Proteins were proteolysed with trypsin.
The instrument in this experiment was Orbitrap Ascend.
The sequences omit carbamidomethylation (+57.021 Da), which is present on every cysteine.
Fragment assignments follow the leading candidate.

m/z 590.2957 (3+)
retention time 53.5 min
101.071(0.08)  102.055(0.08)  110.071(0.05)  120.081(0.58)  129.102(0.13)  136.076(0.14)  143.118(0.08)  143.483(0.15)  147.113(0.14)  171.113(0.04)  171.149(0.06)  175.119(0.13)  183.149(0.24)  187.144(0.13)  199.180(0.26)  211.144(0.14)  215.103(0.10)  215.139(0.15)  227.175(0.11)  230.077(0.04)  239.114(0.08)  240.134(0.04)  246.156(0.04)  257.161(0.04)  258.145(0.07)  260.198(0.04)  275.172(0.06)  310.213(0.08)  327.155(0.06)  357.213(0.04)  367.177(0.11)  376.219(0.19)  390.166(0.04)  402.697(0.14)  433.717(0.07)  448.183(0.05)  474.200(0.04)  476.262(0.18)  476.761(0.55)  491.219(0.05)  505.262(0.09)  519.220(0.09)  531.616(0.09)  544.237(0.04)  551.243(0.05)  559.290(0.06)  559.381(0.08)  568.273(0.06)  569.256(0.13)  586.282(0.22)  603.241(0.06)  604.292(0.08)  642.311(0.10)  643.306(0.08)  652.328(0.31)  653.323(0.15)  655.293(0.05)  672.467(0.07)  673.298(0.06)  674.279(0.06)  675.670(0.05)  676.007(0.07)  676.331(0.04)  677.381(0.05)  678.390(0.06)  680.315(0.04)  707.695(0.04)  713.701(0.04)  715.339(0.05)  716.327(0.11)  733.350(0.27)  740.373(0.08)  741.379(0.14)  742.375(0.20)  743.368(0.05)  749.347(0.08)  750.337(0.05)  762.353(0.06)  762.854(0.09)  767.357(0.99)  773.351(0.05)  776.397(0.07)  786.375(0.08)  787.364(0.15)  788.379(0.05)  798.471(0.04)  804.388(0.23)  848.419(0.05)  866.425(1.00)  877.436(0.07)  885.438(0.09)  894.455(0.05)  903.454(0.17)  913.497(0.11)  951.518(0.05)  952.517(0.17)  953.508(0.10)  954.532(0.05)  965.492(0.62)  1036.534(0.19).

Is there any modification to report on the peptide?
No modifications to list.

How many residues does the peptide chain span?
16 amino acid residues.

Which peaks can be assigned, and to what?
147.11 y1 | 275.17 y2 | 376.22 y3 | 505.26 y4 | 652.33 y5 | 767.36 y6 | 866.43 y7 | 433.72 y7++ | 965.49 y8 | 1036.53 y9 | 215.14 b2 | 357.21 b4 | 586.28 b6 | 733.35 b7 | 804.39 b8 | 903.45 b9 | 129.10 y1-H2O | 257.16 y2-H2O | 258.15 y2-NH3 | 749.35 y6-H2O | 750.34 y6-NH3 | 848.42 y7-H2O | 568.27 b6-H2O | 569.26 b6-NH3 | 715.34 b7-H2O | 716.33 b7-NH3 | 786.38 b8-H2O | 787.36 b8-NH3 | 885.44 b9-H2O | 187.14 a2 | 776.40 a8 | 143.12 int(AV-CO) | 171.11 int(AV) | 215.10 int(VD) | 230.08 int(DN) | 448.18 int(ADNF) | 101.07 immonium Q | 102.06 immonium E | 120.08 immonium F

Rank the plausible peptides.
ITAADNFAVVDFETQK [99%]